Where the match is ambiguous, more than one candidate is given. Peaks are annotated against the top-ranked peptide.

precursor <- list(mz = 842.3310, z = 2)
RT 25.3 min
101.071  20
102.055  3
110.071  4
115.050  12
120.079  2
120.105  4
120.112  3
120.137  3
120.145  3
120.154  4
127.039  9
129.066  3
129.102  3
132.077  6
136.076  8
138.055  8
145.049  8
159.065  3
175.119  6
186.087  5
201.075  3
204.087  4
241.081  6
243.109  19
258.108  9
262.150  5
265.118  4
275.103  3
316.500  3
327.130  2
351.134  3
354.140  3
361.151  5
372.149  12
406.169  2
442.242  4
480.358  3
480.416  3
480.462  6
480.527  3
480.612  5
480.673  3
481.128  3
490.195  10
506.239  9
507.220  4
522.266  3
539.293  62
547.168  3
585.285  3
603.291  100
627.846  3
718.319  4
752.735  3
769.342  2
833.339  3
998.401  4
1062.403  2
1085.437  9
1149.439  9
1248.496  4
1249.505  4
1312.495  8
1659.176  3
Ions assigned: 101.071 is imm Q; 102.055 is imm E; 115.050 is b2; 136.076 is imm Y; 175.119 is y1; 186.087 is int(GQ); 243.109 is b3; 258.108 is int(QE); 262.150 is y2; 354.140 is b4-H2O; 372.149 is b4; 442.242 is y4-CH4SO; 506.239 is y4; 539.293 is y5-CH4SO; 585.285 is y5-H2O; 603.291 is y5; 718.319 is y6; 769.342 is y7-CH4SO; 833.339 is y7; 1062.403 is y9; 1149.439 is y10; 1312.495 is y11
Peptide: GGQEYSNDDDPPM[+15.9949]SR - 99%
Mods: oxidation on M13 | Formula: C66H98N20O30S | Theoretical neutral mass: 1682.6478 Da | From protein: RE70333p (cg1316, Q9VZE4) | Location: 15-29 | Protein's organism: Drosophila melanogaster | Measured neutral mass: 1682.647 Da | Residues whose order the peaks leave open: N7-D8, P12-M13

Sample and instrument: The sample originates from Drosophila melanogaster. Digest: trypsin. Run on Q Exactive, fragmented with HCD.